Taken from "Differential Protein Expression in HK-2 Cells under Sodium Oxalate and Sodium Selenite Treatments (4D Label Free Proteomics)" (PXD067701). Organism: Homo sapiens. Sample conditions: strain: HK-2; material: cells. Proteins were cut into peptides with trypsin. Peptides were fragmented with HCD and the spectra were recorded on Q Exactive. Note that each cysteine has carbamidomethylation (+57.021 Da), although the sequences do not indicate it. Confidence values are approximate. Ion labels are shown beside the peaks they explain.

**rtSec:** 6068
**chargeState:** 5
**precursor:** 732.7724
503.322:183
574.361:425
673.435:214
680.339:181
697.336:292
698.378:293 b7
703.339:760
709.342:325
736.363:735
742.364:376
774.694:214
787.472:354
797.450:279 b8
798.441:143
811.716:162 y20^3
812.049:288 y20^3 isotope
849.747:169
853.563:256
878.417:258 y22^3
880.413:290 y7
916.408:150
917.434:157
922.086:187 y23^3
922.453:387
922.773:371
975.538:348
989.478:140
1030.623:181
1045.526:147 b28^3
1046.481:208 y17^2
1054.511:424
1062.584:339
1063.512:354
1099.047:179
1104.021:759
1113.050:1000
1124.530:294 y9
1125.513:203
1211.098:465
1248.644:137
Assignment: ILGADLDVVMSLNNLDEESNKKHPFPCPTSYR
How sure: 90%
PTMs: only the fixed ones
Mass error: +13.6 ppm
Matched intensity: 19%
Bond coverage: 9 of 31
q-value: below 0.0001
Organism: Homo sapiens
Order taken from the database: I1-D7, S11-L12, N13-L15, D16-H23, P24-F25, P26-P28, T29-R32